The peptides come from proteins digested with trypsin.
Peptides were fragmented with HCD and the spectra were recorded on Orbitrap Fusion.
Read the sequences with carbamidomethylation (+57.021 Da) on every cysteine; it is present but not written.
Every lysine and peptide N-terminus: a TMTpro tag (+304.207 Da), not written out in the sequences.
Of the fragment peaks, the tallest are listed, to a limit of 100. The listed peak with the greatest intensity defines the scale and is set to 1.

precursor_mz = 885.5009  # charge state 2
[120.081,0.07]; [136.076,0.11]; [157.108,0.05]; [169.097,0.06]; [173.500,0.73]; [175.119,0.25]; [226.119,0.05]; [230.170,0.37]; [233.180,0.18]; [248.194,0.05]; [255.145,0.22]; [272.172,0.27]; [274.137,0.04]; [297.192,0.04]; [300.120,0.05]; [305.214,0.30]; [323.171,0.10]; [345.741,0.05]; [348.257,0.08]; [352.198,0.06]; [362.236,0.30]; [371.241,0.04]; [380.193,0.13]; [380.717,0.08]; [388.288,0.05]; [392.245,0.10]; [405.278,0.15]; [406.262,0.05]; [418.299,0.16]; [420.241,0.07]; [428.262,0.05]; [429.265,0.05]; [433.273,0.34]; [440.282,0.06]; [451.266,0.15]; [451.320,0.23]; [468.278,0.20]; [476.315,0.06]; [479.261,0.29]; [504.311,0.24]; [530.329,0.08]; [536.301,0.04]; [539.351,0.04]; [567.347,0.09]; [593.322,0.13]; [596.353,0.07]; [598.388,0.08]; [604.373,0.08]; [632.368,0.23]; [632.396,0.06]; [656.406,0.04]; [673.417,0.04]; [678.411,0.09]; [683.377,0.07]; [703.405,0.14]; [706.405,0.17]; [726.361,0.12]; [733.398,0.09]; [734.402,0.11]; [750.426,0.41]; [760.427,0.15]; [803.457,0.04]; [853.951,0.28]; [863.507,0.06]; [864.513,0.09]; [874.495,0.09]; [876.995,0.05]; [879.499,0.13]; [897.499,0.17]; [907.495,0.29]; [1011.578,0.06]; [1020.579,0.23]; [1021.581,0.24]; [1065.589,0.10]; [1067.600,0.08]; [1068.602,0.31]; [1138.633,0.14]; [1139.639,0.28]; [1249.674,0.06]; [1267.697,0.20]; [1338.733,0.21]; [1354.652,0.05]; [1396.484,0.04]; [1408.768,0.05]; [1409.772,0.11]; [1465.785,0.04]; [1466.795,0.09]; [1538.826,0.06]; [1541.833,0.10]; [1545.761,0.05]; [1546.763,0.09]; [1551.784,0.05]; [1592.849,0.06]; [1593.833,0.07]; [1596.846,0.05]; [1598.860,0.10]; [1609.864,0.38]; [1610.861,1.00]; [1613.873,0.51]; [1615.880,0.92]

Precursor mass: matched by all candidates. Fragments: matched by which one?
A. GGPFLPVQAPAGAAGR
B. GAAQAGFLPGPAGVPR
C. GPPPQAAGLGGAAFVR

GAAQAGFLPGPAGVPR, option B. Count of matched b and y ions: 4 for A, 18 for B and 3 for C.

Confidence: secure, 99%
Explained peaks: imm. F 120.081 | y1-H2O 157.108 | y1 175.119 | GPA internal 226.119 | y2-NH3 255.145 | y2 272.172 | cleaved tag 305.214 | PGPA internal 323.171 | b1 362.236 | y3 371.241 | PGPAG internal 380.193 | a2 405.278 | y4 428.262 | b2 433.273 | a3 476.315 | PGPAGV internal 479.261 | b3 504.311 | y6 596.353 | a4 604.373 | b4 632.368 | b5 703.405 | y8-NH3 733.398 | y8 750.426 | b6 760.427 | y9 863.507 | precursor-NH3++ 876.995 | a7 879.499 | b7 907.495 | b8 1020.579 | b8 iso1 1021.581 | y11 1067.600 | y12 1138.633 | y13-NH3 1249.674 | y15 1408.768